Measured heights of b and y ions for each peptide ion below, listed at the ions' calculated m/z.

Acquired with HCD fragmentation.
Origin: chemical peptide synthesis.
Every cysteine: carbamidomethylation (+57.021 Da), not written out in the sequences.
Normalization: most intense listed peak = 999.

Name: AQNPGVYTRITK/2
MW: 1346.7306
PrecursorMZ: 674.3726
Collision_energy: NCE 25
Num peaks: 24
147.113 74 y1
200.103 658 b2
248.160 74 y2
314.146 434 b3
361.245 42 y3
468.220 26 b5
469.277 22 y8^2
494.254 19 b9^2
517.346 22 y4
517.803 409 y9^2
567.289 63 b6
574.825 740 y10^2
601.320 45 b11^2
618.393 58 y5
638.854 62 y11^2
730.352 18 b7
781.457 273 y6
880.525 43 y7
937.547 114 y8
987.501 19 b9
1034.599 999 y9
1100.585 58 b10
1148.642 330 y10
1201.632 64 b11

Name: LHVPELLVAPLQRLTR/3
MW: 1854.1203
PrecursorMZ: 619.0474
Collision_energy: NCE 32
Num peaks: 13
175.119 51 y1
251.150 388 b2
350.219 282 b3
442.277 7 y7^2
477.796 15 y8^2
527.330 9 y9^2
576.314 8 b5
583.872 10 y10^2
640.414 45 y11^2
704.935 18 y12^2
753.462 999 y13^2
802.996 324 y14^2
954.584 12 y8

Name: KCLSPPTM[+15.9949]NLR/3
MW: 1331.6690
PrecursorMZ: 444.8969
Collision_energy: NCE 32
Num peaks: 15
175.119 230 y1
245.128 60 b4^2
288.203 85 y2
289.133 96 b2
293.655 73 b5^2
374.195 98 y6^2
392.705 13 b7^2
402.246 315 y3
422.721 188 y7^2
489.249 999 b4
549.281 311 y4
650.329 265 y5
747.382 292 y6
784.402 10 b7
844.435 11 y7

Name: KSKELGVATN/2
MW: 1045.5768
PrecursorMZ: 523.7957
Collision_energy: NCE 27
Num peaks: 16
133.061 964 y1
216.134 86 b2
234.108 999 y2
305.146 429 y3
344.229 85 b3
407.245 169 b8^2
457.769 760 b9^2
461.235 144 y5
473.272 139 b4
574.320 109 y6
586.356 246 b5
643.377 83 b6
742.446 622 b7
813.483 933 b8
914.531 610 b9
918.489 370 y9

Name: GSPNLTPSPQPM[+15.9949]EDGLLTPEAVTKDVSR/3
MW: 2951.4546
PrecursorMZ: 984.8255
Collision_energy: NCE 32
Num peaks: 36
175.119 117 y1
242.114 20 b3
262.151 60 y2
356.156 118 b4
402.732 13 y7^2
438.251 44 y8^2
469.241 260 b5
476.246 134 y4
502.772 25 y9^2
551.299 506 y10^2
570.288 315 b6
601.822 150 y11^2
604.341 78 y5
658.364 22 y12^2
667.341 21 b7
705.389 226 y6
743.417 27 y14^2
804.457 106 y7
875.495 164 y8
979.484 59 b10
987.496 348 y18^2
1004.537 56 y9
1100.052 230 y20^2
1101.590 999 y10
1143.568 73 y21^2
1192.094 410 y22^2
1202.638 345 y11
1239.115 25 b24^2
1242.618 133 y23^2
1315.722 175 y12
1428.806 18 y13
1485.827 141 y14
1524.663 17 b15
1600.854 36 y15
1729.897 20 y16
1973.985 38 y18

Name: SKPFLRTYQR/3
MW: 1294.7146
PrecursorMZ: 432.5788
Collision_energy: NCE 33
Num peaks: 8
157.097 27 b3^2
175.119 102 y1
216.134 33 b2
362.198 11 y5^2
418.741 29 y6^2
492.275 75 y7^2
540.801 999 y8^2
567.289 24 y4

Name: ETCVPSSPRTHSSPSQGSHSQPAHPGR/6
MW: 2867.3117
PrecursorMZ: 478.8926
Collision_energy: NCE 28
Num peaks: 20
165.100 289 y3^2
175.119 181 y1
231.098 93 b2
232.140 117 y2
317.675 224 y6^2
329.193 999 y3
377.520 118 y11^3
449.217 137 y13^3
466.252 216 y4
481.568 616 y14^3
493.749 234 y9^2
510.578 102 y15^3
537.265 133 y10^2
558.261 134 b10^2
565.776 229 y11^2
634.342 529 y6
673.321 188 y13^2
721.848 450 y14^2
732.353 115 y21^3
761.364 163 y22^3

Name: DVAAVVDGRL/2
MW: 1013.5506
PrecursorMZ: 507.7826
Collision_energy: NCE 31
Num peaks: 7
132.102 74 y1
215.103 999 b2
286.140 747 b3
345.224 863 y3
357.177 243 b4
456.245 34 b5
460.251 280 y4

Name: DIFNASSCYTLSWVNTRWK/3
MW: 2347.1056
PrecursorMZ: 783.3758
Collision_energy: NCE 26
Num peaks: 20
147.113 48 y1
229.118 387 b2
376.187 86 b3
490.230 49 b4
561.267 128 b5
590.341 34 y4
704.384 54 y5
727.383 36 y11^2
803.452 84 y6
807.398 132 y12^2
850.914 467 y13^2
894.430 999 y14^2
929.949 679 y15^2
986.970 896 y16^2
989.532 74 y7
1058.425 37 b9
1060.505 875 y17^2
1076.564 112 y8
1189.648 49 y9
1290.695 47 y10

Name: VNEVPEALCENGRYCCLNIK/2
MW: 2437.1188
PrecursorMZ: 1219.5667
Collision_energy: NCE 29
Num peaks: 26
147.113 21 y1
214.119 179 b2
260.197 32 y2
343.161 746 b3
374.240 87 y3
442.230 170 b4
487.324 31 y4
647.354 21 y5
739.362 23 b7
807.385 42 y6
852.446 42 b8
885.908 74 y14^2
998.956 999 y16^2
1048.490 218 y17^2
1089.972 45 b18^2
1113.011 91 y18^2
1146.514 82 b19^2
1170.032 78 y19^2
1183.571 46 y9
1297.614 78 y10
1426.657 39 y11
1586.687 77 y12
1699.771 56 y13
1770.808 26 y14
1791.779 26 b15
1996.904 313 y16

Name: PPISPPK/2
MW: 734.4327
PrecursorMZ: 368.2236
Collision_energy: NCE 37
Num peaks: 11
147.113 119 y1
195.113 94 b2
244.166 525 y2
308.197 95 b3
319.697 39 y6^2
341.218 999 y3
395.229 721 b4
428.250 370 y4
492.282 32 b5
541.334 51 y5
638.387 121 y6